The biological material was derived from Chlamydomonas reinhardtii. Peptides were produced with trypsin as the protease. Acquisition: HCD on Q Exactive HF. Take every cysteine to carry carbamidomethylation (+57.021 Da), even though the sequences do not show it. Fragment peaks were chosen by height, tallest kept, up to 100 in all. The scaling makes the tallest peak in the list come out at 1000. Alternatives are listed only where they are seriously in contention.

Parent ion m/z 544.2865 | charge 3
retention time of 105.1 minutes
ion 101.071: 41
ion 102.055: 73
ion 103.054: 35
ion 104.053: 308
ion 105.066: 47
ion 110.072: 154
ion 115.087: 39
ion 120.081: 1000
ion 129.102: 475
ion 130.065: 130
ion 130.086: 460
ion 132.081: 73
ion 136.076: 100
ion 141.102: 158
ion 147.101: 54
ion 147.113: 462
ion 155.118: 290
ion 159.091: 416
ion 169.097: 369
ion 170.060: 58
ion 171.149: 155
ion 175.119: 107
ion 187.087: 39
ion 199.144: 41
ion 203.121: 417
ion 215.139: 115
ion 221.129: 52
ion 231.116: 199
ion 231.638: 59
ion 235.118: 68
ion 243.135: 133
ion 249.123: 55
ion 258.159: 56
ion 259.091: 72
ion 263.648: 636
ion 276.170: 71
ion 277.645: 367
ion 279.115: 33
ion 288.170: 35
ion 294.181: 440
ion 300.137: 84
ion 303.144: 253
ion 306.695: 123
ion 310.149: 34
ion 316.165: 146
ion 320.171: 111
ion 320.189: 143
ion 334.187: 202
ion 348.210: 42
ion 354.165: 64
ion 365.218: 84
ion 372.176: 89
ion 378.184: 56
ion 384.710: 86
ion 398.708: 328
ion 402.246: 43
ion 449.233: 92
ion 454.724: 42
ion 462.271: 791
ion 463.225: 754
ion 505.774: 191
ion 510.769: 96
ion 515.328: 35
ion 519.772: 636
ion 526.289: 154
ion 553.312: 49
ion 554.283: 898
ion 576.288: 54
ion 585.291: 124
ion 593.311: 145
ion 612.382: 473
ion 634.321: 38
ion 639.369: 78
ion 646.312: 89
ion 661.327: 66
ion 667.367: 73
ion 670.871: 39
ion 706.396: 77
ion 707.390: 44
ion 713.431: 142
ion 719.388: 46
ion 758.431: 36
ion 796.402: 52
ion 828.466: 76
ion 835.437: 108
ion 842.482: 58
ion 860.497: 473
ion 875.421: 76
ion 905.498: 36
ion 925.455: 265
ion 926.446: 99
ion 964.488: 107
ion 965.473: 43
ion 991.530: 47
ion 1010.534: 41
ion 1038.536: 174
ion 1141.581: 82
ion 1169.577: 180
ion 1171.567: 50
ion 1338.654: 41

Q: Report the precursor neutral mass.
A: Evaluating 3 × (m/z − 1.00728) gives 1629.838 Da.

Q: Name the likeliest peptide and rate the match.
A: YRPHLEELMPAFK
Confidence: 99%
Alternatives: nothing close

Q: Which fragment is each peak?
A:
120.08 → immonium F
554.28 → b4
462.27 → y4
463.23 → b7 2+
519.77 → b8 2+
129.10 → y1-H2O
147.11 → y1
130.09 → y1-NH3
294.18 → y2
169.10 → internal PA
277.65 → b4 2+
398.71 → b6 2+
104.05 → immonium M
925.46 → b7
303.14 → b2-NH3
334.19 → b5 2+
1169.58 → b9
1038.54 → b8
141.10 → internal PA-CO
110.07 → immonium H
526.29 → a4
316.17 → internal PAF
593.31 → y5
243.14 → internal LE
585.29 → b9 2+
215.14 → internal LE-CO
320.17 → b2
835.44 → y7
964.49 → y8
136.08 → immonium Y
510.77 → b8-H2O 2+
372.18 → internal LEE
300.14 → internal MPA
365.22 → y3
1141.58 → a9
639.37 → a5
706.40 → y6
667.37 → b5
102.06 → immonium E
259.09 → internal EE
276.17 → y2-H2O
235.12 → internal PH
354.17 → internal LEE-H2O
231.64 → y4 2+
576.29 → y5-NH3
796.40 → b6